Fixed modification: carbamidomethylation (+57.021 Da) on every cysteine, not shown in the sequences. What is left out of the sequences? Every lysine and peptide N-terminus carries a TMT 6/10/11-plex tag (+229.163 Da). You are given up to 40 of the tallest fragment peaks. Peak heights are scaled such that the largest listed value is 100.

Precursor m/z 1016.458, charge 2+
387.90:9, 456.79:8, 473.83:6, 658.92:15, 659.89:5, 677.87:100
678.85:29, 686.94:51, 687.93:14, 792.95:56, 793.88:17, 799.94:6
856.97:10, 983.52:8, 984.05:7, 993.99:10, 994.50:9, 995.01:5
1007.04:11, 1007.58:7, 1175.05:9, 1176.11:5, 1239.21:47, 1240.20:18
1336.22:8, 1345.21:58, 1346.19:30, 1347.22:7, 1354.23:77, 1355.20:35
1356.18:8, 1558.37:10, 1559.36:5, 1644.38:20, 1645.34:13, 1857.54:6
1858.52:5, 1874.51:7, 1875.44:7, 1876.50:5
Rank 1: GTP[Oxidation]GEP[Oxidation]GPP[Oxidation]GDDGFP[Oxidation]GER [0.35]; alternatively anything else [0.65]
Peaks accounted for:
387.90:9 b2, 456.79:8 y4-NH3, 473.83:6 y4, 658.92:15 a5, 659.89:5 none, 677.87:100 y6
678.85:29 y6 M+1, 686.94:51 b5, 687.93:14 b5 M+1, 792.95:56 y7, 793.88:17 y7 M+1, 799.94:6 b6
856.97:10 b7, 983.52:8 none, 984.05:7 none, 993.99:10 none, 994.50:9 none, 995.01:5 none
1007.04:11 precursor-H2O^2+, 1007.58:7 none, 1175.05:9 y11, 1176.11:5 y11 M+1, 1239.21:47 b11, 1240.20:18 b11 M+1
1336.22:8 b12-H2O, 1345.21:58 y13, 1346.19:30 y13 M+1, 1347.22:7 none, 1354.23:77 b12, 1355.20:35 b12 M+1
1356.18:8 none, 1558.37:10 b14, 1559.36:5 b14 M+1, 1644.38:20 y16, 1645.34:13 y16 M+1, 1857.54:6 b17
1858.52:5 b17 M+1, 1874.51:7 none, 1875.44:7 none, 1876.50:5 none

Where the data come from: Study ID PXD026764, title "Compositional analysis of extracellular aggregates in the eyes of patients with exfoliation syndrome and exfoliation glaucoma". Organism: Homo sapiens. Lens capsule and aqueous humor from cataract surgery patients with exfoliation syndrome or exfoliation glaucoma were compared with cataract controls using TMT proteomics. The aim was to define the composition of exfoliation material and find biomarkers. Conditions of this sample: material: lens capsule; fraction: 17% acetonitrile elution step. For digestion, trypsin was used. Data were collected with CID fragmentation on Orbitrap Fusion. Fragments were measured at unit resolution, so match them within 0.5 m/z.